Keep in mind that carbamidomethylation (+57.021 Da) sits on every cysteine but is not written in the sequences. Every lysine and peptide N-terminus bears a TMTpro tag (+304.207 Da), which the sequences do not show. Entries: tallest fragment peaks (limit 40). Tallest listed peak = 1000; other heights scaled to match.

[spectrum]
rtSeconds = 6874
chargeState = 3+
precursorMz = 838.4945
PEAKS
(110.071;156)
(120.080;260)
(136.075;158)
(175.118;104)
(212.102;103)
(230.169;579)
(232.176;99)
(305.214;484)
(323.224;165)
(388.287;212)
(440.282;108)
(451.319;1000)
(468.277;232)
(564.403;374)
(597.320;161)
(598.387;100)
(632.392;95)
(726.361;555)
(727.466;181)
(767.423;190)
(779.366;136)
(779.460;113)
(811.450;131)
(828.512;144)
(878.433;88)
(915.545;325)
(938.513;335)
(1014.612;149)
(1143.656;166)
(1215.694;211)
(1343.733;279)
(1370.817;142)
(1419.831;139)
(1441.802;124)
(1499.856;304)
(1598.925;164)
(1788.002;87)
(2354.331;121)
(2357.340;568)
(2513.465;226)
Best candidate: YEEIVKEVSTYIK
Chance of being right: 99%
Competing matches: nothing close
Elemental formula: C98[13C]21H192N18[15N]6O33; Calculated monoisotopic mass: 2512.4610 Da; Error: +0.3 ppm; Explained intensity: 56%; Bonds covered: 11 of 12; Protein: Elongation factor 1-alpha 1 (Eef1a1, P10126); Position in protein: 167-179
Matched peaks: {"Imm-Y": 136.075, "tag ion": 305.214, "a(1)": 440.282, "y(1)": 451.319, "b(1)": 468.277, "y(2)": 564.403, "b(2)": 597.320, "b(3)": 726.361, "y(3)": 727.466, "y(4)": 828.512, "y(5)": 915.545, "b(5)": 938.513, "y(6)": 1014.612, "y(7)": 1143.656, "b(6)": 1370.817, "b(7)": 1499.856, "b(8)": 1598.925, "prec": 2513.465}

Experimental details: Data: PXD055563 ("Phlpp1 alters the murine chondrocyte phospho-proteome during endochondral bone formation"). Organism of origin: Mus musculus. The sample: material: chondrocytes; extract: total protein (unenriched); fraction: 10. The protease here was trypsin. Mass spectrometer: Orbitrap Fusion Lumos.